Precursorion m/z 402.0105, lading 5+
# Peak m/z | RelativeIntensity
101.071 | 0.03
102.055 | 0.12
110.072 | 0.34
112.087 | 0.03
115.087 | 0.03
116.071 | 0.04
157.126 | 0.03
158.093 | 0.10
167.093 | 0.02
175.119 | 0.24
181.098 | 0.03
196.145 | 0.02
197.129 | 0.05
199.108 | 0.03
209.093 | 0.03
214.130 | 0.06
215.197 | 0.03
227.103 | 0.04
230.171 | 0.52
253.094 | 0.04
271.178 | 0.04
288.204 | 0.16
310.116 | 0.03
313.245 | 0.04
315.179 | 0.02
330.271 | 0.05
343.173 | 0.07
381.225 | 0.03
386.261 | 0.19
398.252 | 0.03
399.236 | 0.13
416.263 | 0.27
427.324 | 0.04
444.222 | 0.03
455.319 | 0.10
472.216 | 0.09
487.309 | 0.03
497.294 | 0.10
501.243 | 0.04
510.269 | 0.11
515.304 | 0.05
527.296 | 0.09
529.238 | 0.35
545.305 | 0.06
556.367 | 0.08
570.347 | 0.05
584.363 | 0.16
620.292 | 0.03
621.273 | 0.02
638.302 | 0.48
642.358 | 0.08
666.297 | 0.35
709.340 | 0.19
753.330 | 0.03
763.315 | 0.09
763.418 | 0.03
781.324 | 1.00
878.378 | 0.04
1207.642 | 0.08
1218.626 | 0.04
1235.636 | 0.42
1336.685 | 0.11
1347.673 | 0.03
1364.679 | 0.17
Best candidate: RGEEGHDPK(tmt)EPEQLR
Conf.: firm
PTMs: a TMT 6/10/11-plex tag on K9
Chemical formula: C81[13C]4H137N26[15N]O29
Theoretical neutral mass: 2005.0180 Da
Explained intensity: 83%
Bond coverage: 13 of 14
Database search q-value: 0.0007
Protein: Heterogeneous nuclear ribonucleoprotein A3 (HNRNPA3, P51991)
Location: 21-35
Order not fixed by the main ion series: R1-G2
Ion assignments:
101.071	immonium Q
102.055	immonium E
110.072	immonium H
112.087	immonium R-NH3
158.093	y1-NH3
175.119	y1
199.108	int. EP-CO
209.093	int. EP-H2O
214.130	b2
227.103	int. EP
230.171	tag ion
253.094	int. HD
271.178	y2-NH3
288.204	y2
310.116	int. GHD
315.179	a3
343.173	b3
398.252	y3-H2O
399.236	y3-NH3
416.263	y3
427.324	int. PK(tmt)-CO
444.222	a4
455.319	int. PK(tmt)
472.216	b4
487.309	int. K(tmt)E
501.243	a5
527.296	y4-H2O
529.238	b5
545.305	y4
570.347	int. DPK(tmt)
584.363	int. PK(tmt)E
638.302	a6
642.358	y5
666.297	b6
753.330	a7
763.315	b7-H2O
781.324	b7
878.378	b8
1207.642	a9
1235.636	b9
1336.685	a10
1364.679	b10

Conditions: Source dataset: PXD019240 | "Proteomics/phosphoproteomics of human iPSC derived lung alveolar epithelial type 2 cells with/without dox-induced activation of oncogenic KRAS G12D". The sample material stems from Homo sapiens. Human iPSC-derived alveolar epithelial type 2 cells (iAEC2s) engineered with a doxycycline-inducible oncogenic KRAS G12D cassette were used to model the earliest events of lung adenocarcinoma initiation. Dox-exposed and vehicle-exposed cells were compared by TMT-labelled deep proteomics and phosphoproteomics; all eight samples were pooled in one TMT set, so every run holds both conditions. For digestion, trypsin was used. Spectra from Q Exactive HF-X. The peak lists were processed by MaxQuant, which moves fragments of known charge to their 1+ m/z.